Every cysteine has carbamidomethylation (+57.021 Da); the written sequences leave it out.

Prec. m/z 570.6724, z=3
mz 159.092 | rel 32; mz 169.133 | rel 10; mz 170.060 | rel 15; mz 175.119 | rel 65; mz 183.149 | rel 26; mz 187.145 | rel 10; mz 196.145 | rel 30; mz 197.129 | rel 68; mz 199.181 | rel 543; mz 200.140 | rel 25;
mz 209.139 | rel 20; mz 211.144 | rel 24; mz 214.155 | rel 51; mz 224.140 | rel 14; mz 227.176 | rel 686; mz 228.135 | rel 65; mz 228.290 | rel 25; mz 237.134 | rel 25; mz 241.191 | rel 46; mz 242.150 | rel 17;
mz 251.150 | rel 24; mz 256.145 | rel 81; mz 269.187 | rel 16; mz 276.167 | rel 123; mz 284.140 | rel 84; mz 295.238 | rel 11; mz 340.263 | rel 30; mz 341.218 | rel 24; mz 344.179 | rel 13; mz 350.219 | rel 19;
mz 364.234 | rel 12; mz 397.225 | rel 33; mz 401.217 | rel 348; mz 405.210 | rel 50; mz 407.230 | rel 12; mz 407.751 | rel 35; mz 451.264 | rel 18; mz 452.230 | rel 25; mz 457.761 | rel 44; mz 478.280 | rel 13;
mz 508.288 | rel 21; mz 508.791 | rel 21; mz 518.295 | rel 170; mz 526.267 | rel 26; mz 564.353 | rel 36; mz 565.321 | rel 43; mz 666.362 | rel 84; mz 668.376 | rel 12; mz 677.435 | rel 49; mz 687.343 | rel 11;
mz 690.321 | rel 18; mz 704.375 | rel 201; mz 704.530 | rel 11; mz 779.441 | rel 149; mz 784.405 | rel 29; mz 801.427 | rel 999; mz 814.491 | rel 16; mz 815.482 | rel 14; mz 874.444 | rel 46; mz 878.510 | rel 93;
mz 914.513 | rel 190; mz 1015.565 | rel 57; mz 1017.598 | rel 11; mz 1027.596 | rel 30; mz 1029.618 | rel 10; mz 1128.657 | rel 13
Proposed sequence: QLLNILHVITLYNR
ID confidence: 0.90
Mods: none | Molecular formula: C79H132N22O20 | Explained intensity: 15% | Backbone bonds with an ion: 8 of 13 | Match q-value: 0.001 | Protein: Alpha-1,4 glucan phosphorylase (100144545, B2CMB5) | Location: 576-589 | Organism: Bombyx mori | Observed mass: 1708.995 Da
Fragment matches:
175.119  y1
452.230  y3
666.362  y5
779.441  y6
878.510  y7
1015.565  y8
508.288  y8(2+)
1128.657  y9
242.150  b2
224.140  b2-H2O
451.264  b4-H2O
564.353  b5-H2O
677.435  b6-H2O
814.491  b7-H2O
815.482  b7-NH3
407.751  b7-H2O(2+)
214.155  a2
508.791  y8(2+) M+1
Likely co-fragmented peptide: LLLPWLETR/2 at m/z 570.84, with b2 227.176, y2 276.167, b3 340.263, y3 405.210, y4 518.295, y5 704.375, y6 801.427, y7 914.513, y8 1027.596

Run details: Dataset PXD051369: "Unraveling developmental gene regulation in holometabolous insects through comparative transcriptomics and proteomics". Organism(s): Bombyx mori. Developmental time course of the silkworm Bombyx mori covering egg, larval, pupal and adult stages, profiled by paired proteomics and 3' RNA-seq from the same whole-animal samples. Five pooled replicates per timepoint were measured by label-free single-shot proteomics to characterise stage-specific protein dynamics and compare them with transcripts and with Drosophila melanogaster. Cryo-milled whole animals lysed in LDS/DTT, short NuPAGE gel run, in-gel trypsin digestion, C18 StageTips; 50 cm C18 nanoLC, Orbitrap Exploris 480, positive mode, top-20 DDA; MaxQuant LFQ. The sample: material: whole animal; time: egg, freshly laid (white); stage: egg. Proteins were proteolysed with trypsin. Run on Orbitrap Exploris 480, fragmented with HCD.